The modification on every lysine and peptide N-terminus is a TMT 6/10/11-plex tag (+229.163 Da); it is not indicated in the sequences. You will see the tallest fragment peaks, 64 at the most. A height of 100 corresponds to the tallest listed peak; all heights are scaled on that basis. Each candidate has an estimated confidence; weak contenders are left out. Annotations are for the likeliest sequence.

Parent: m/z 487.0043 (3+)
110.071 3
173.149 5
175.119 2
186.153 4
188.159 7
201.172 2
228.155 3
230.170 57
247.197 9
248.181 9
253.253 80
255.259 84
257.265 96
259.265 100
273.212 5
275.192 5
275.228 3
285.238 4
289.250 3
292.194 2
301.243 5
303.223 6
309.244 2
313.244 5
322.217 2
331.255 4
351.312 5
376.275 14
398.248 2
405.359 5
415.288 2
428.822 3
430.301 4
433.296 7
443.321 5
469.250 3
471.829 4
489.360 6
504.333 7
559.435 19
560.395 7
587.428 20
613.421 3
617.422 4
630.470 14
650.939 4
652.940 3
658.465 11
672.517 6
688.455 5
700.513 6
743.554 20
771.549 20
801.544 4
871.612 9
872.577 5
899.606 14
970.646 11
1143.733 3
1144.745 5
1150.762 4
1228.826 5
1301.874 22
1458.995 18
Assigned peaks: 376.275: y1 +K | 489.360: y2 +L | 560.395: y3 +A | 688.455: y4 +Q | 801.544: y5 +L | 872.577: y6 +A | 587.428: b1 +K | 658.465: b2 +A | 771.549: b3 +L | 899.606: b4 +Q | 970.646: b5 +A | 559.435: a1 | 630.470: a2 | 743.554: a3 | 871.612: a4 | 1458.995: parent | 230.170: cleaved tag
Sequence: KALQALK [firm]
Calculated monoisotopic mass: 1457.9902 Da | Mass error: +0.6 ppm | Backbone bonds with an ion: 6 of 6 | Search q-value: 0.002

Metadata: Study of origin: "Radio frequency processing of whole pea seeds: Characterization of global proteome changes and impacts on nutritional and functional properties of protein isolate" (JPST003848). The sample derives from Lathyrus oleraceus subsp. oleraceus. Conditions of this sample: material: seed protein isolate. Digestion: trypsin. Instrument | Q Exactive.